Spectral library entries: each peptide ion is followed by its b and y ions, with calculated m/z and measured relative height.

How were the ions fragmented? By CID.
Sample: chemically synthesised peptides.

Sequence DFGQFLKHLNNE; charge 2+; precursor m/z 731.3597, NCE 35
	262.103 (60) y2
	263.103 (131) b2
	320.124 (38) b3
	376.146 (156) y3
	434.238 (6) y7²⁺
	448.183 (88) b4
	487.248 (70) b8²⁺
	489.230 (90) y4
	543.790 (179) b9²⁺
	595.251 (250) b5
	600.312 (1000) y10²⁺
	600.812 (1000) b10²⁺
	626.289 (423) y5
	657.833 (479) b11²⁺
	673.846 (875) y11²⁺
	708.335 (470) b6
	754.384 (467) y6
	836.430 (45) b7
	867.468 (403) y7
	973.489 (28) b8
	1014.537 (509) y8
	1086.573 (624) b9
	1142.595 (18) y9
	1199.617 (85) y10
	1200.616 (155) b10
	1314.659 (19) b11
	1346.685 (3) y11

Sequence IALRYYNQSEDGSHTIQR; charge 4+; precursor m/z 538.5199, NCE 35
	175.119 (10) y1
	185.128 (121) b2
	218.794 (1) y5³⁺
	259.158 (8) y4²⁺
	266.812 (2) y7³⁺
	298.213 (9) b3
	303.178 (16) y2
	305.154 (2) y8³⁺
	309.192 (7) b5²⁺
	327.688 (19) y5²⁺
	371.204 (11) y6²⁺
	377.179 (59) y10³⁺
	390.724 (69) b6²⁺
	399.714 (246) y7²⁺
	416.262 (20) y3
	419.865 (64) y11³⁺
	447.745 (109) b7²⁺
	454.314 (20) b4
	457.228 (184) y8²⁺
	457.880 (139) y12³⁺
	511.775 (321) b8²⁺
	512.234 (321) y13³⁺
	517.309 (59) y4
	521.749 (315) y9²⁺
	555.291 (82) b9²⁺
	565.265 (652) y10²⁺
	579.273 (9) b15³⁺
	617.377 (15) b5
	618.622 (138) y15³⁺
	619.812 (57) b10²⁺
	629.295 (223) y11²⁺
	654.368 (15) y5
	656.317 (599) y16³⁺
	659.654 (24) b17³⁺
	677.325 (97) b11²⁺
	679.996 (1000) y17³⁺
	686.316 (154) y12²⁺
	705.836 (6) b12²⁺
	741.400 (7) y6
	749.352 (5) b13²⁺
	767.848 (8) y13²⁺
	780.440 (54) b6
	798.422 (18) y7
	849.379 (19) y14²⁺
	868.405 (2) b15²⁺
	894.483 (55) b7
	913.449 (6) y8
	924.947 (2) b16²⁺
	927.430 (1) y15²⁺
	1019.490 (1) y17²⁺
	1022.542 (9) b8
	1042.491 (3) y9
	1109.574 (1) b9
	1129.523 (1) y10
	1238.616 (1) b10

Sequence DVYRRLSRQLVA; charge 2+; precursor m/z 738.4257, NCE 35
	215.103 (3) b2
	302.207 (4) y3
	337.203 (6) y6²⁺
	378.166 (8) b3
	402.230 (5) b6²⁺
	430.266 (16) y4
	471.796 (27) y8²⁺
	523.796 (98) b8²⁺
	534.267 (65) b4
	549.846 (82) y9²⁺
	586.367 (60) y5
	587.826 (51) b9²⁺
	631.378 (93) y10²⁺
	644.368 (51) b10²⁺
	673.399 (97) y6
	680.912 (1000) y11²⁺
	690.368 (57) b5
	693.902 (243) b11²⁺
	786.483 (81) y7
	803.452 (29) b6
	890.484 (11) b7
	942.584 (97) y8
	1046.585 (7) b8
	1098.685 (3) y9
	1174.644 (2) b9

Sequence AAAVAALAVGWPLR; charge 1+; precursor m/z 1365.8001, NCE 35
	385.256 (208) y3
	455.261 (373) b6
	568.345 (828) b7
	571.335 (217) y4
	628.357 (576) y5
	639.382 (1000) b8
	727.425 (243) y6
	738.451 (270) b9
	795.472 (435) b10
	798.462 (478) y7
	911.546 (238) y8
	981.552 (478) b11
	982.583 (672) y9
	1053.620 (531) y10
	1078.604 (241) b12
	1152.689 (346) y11
	1191.688 (117) b13
	1223.726 (458) y12
	1294.763 (203) y13

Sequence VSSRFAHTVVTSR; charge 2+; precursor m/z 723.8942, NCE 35
	262.151 (54) y2
	324.677 (11) b6²⁺
	331.695 (4) y6²⁺
	363.199 (162) y3
	393.206 (70) b7²⁺
	400.225 (70) y7²⁺
	430.241 (289) b4
	435.743 (66) y8²⁺
	443.730 (337) b8²⁺
	462.267 (257) y4
	493.264 (320) b9²⁺
	509.277 (67) y9²⁺
	542.799 (335) b10²⁺
	561.336 (239) y5
	577.309 (231) b5
	587.328 (109) y10²⁺
	593.322 (122) b11²⁺
	630.844 (344) y11²⁺
	636.838 (123) b12²⁺
	648.346 (245) b6
	662.383 (452) y6
	674.360 (143) y12²⁺
	785.405 (239) b7
	799.442 (568) y7
	870.479 (587) y8
	886.453 (110) b8
	985.521 (367) b9
	1017.548 (1000) y9
	1084.590 (354) b10
	1185.637 (59) b11
	1260.681 (4) y11
	1272.670 (254) b12

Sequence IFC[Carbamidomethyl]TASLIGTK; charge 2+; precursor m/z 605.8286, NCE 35
	248.160 (12) y2
	261.160 (235) b2
	266.179 (1) y5²⁺
	305.182 (139) y3
	345.213 (2) y7²⁺
	418.266 (84) y4
	421.190 (236) b3
	475.752 (388) y9²⁺
	522.238 (53) b4
	531.350 (59) y5
	549.287 (213) y10²⁺
	593.275 (103) b5
	618.382 (224) y6
	680.307 (13) b6
	689.419 (204) y7
	790.467 (443) y8
	793.391 (45) b7
	906.475 (100) b8
	950.498 (1000) y9
	963.497 (19) b9
	1064.544 (18) b10
	1097.566 (40) y10

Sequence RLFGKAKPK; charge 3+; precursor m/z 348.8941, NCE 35
	122.586 (10) y2²⁺
	147.113 (165) y1
	209.134 (5) b3²⁺
	222.152 (102) y4²⁺
	237.645 (14) b4²⁺
	244.166 (217) y2
	270.192 (145) b2
	286.200 (101) y5²⁺
	301.692 (61) b5²⁺
	337.211 (997) b6²⁺
	372.261 (67) y3
	401.258 (1000) b7²⁺
	417.261 (247) b3
	443.298 (451) y4
	449.785 (402) b8²⁺
	474.282 (521) b4
	571.393 (2) y5
	602.377 (82) b5
	628.414 (15) y6
	673.414 (36) b6
	801.509 (11) b7

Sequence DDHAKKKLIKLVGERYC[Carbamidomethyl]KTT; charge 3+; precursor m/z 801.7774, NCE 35
	231.061 (1) b2
	255.123 (1) y4²⁺
	348.177 (21) b6²⁺
	349.208 (57) y3
	368.120 (253) b3
	412.225 (16) b7²⁺
	414.705 (21) y6²⁺
	439.157 (209) b4
	468.767 (19) b8²⁺
	479.227 (12) y7²⁺
	507.737 (46) y8²⁺
	509.239 (64) y4
	525.309 (175) b9²⁺
	557.271 (25) y9²⁺
	567.252 (147) b5
	589.356 (252) b10²⁺
	613.814 (90) y10²⁺
	645.898 (529) b11²⁺
	672.302 (110) y5
	677.861 (258) y11²⁺
	695.347 (627) b6
	695.432 (627) b12²⁺
	723.943 (438) b13²⁺
	734.403 (96) y12²⁺
	788.464 (194) b14²⁺
	790.945 (588) y13²⁺
	823.442 (58) b7
	828.403 (205) y6
	854.993 (370) y14²⁺
	866.515 (165) b15²⁺
	919.040 (795) y15²⁺
	936.526 (73) b8
	948.047 (274) b16²⁺
	957.446 (162) y7
	983.088 (983) y16²⁺
	1014.467 (896) y8
	1028.062 (281) b17²⁺
	1049.610 (207) b9
	1087.135 (15) y18²⁺
	1092.109 (1000) b18²⁺
	1113.536 (582) y9
	1142.633 (8) b19²⁺
	1144.649 (10) y19²⁺
	1177.705 (27) b10
	1226.620 (392) y10
	1290.789 (14) b11
	1354.715 (65) y11
	1389.858 (4) b12
	1446.879 (4) b13
	1467.799 (10) y12
	1575.922 (9) b14
	1580.883 (7) y13
	1708.978 (1) y14

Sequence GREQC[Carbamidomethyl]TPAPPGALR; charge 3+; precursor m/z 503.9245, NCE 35
	175.119 (6) y1
	180.124 (1) y3²⁺
	214.130 (7) b2
	236.119 (7) b4²⁺
	257.161 (33) y5²⁺
	288.203 (5) y2
	305.687 (1000) y6²⁺
	316.134 (12) b5²⁺
	341.206 (13) y7²⁺
	343.172 (19) b3
	366.658 (459) b6²⁺
	389.732 (661) y8²⁺
	415.185 (39) b7²⁺
	416.262 (27) y4
	440.256 (39) y9²⁺
	450.703 (619) b8²⁺
	471.231 (36) b4
	499.230 (16) b9²⁺
	513.314 (161) y5
	520.271 (8) y10²⁺
	547.756 (6) b10²⁺
	576.267 (9) b11²⁺
	584.301 (1) y11²⁺
	610.367 (595) y6
	631.262 (24) b5
	648.822 (36) y12²⁺
	668.327 (17) b13²⁺
	681.404 (40) y7
	726.872 (5) y13²⁺
	732.309 (290) b6
	778.457 (480) y8
	829.362 (6) b7
	879.505 (13) y9
	900.399 (338) b8

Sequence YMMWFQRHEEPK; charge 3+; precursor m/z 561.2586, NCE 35
	187.108 (2) y3²⁺
	244.166 (96) y2
	251.629 (1) y4²⁺
	295.111 (71) b2
	320.158 (4) y5²⁺
	373.208 (10) y3
	398.209 (8) y6²⁺
	426.152 (13) b3
	462.238 (16) y7²⁺
	502.251 (6) y4
	535.773 (69) y8²⁺
	590.763 (14) b8²⁺
	612.231 (6) b4
	628.812 (200) y9²⁺
	639.310 (9) y5
	655.284 (15) b9²⁺
	694.332 (1000) y10²⁺
	719.805 (554) b10²⁺
	759.853 (186) y11²⁺
	768.332 (23) b11²⁺
	795.411 (5) y6
	887.358 (5) b6
	923.469 (1) y7
	1043.459 (2) b7
	1070.538 (1) y8
	1180.518 (1) b8

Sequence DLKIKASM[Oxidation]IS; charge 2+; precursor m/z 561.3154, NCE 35
	219.134 (38) y2
	229.118 (63) b2
	357.213 (82) b3
	366.169 (23) y3
	383.212 (2) y7²⁺
	447.260 (465) y8²⁺
	452.252 (194) b8²⁺
	453.201 (53) y4
	470.297 (282) b4
	503.802 (1000) y9²⁺
	508.794 (521) b9²⁺
	524.238 (55) y5
	598.392 (58) b5
	652.333 (297) y6
	669.429 (61) b6
	756.461 (36) b7
	765.417 (536) y7
	893.512 (109) y8
	903.497 (125) b8
	1006.597 (1) y9
	1016.581 (9) b9

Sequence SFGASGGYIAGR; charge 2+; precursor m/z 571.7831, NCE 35
	175.119 (14) y1
	232.140 (135) y2
	235.108 (222) b2
	292.129 (294) b3
	303.178 (254) y3
	347.188 (3) y7²⁺
	363.166 (283) b4
	390.704 (36) y8²⁺
	416.262 (289) y4
	426.222 (6) y9²⁺
	450.198 (181) b5
	454.733 (205) y10²⁺
	507.220 (66) b6
	528.267 (63) y11²⁺
	564.241 (30) b7
	579.325 (118) y5
	636.346 (270) y6
	693.368 (717) y7
	727.305 (113) b8
	780.400 (1000) y8
	840.389 (143) b9
	851.437 (135) y9
	908.458 (891) y10
	911.426 (134) b10
	968.447 (22) b11

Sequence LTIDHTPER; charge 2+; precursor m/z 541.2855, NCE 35
	175.119 (155) y1
	215.139 (191) b2
	251.635 (4) y4²⁺
	304.162 (14) y2
	320.164 (207) y5²⁺
	328.223 (7) b3
	341.182 (3) b6²⁺
	377.678 (157) y6²⁺
	389.708 (2) b7²⁺
	401.214 (779) y3
	434.220 (1000) y7²⁺
	443.250 (252) b4
	454.230 (5) b8²⁺
	484.743 (678) y8²⁺
	502.262 (705) y4
	580.309 (272) b5
	639.321 (808) y5
	681.357 (393) b6
	754.348 (680) y6
	778.409 (2) b7
	867.432 (449) y7
	907.452 (174) b8
	968.480 (34) y8